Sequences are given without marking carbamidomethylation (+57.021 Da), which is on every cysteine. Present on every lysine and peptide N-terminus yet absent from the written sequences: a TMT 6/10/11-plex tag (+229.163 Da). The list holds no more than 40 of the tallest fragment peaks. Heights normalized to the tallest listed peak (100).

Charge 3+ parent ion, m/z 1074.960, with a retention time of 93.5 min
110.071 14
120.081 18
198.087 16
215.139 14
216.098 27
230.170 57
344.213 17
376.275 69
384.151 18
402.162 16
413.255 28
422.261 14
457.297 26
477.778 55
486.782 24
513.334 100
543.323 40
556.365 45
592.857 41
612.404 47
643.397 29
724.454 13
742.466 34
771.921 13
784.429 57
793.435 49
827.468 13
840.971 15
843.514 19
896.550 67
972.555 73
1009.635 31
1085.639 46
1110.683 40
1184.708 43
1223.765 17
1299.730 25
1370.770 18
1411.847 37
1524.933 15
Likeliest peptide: NIVSVTELVDANTLISTLTIGNIVHK
Conf.: very high
Could also be: -
Elemental formula: C138[13C]8H250N34[15N]2O44
Bond coverage: 20 of 25
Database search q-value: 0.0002
Protein: Fatty acid-binding protein, liver-type (FABP1, I3KDH3)
Fragment ions: 513.334 -> y2, 972.555 -> b7, 376.275 -> y1, 896.550 -> y6, 230.170 -> intact tag, 612.404 -> y3, 1085.639 -> b8, 556.365 -> b3, 1184.708 -> b9, 1110.683 -> y8, 1411.847 -> y11, 742.466 -> b5, 1009.635 -> y7, 643.397 -> b4, 216.098 -> NT internal, 457.297 -> b2, 1299.730 -> b10, 843.514 -> b6, 1370.770 -> b11, 1223.765 -> y9, 344.213 -> b1, 198.087 -> NT-H2O internal, 402.162 -> DANT internal, 1524.933 -> y12, 110.071 -> immonium H, 215.139 -> TL internal, 724.454 -> b5-H2O

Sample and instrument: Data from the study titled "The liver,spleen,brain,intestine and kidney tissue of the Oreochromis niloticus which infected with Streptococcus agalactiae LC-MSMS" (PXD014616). This sample is of Oreochromis niloticus niloticus origin. Recorded for this sample: fraction: 10. Protein digestion was performed with trypsin. Mass spectrometer Q Exactive, fragmentation HCD.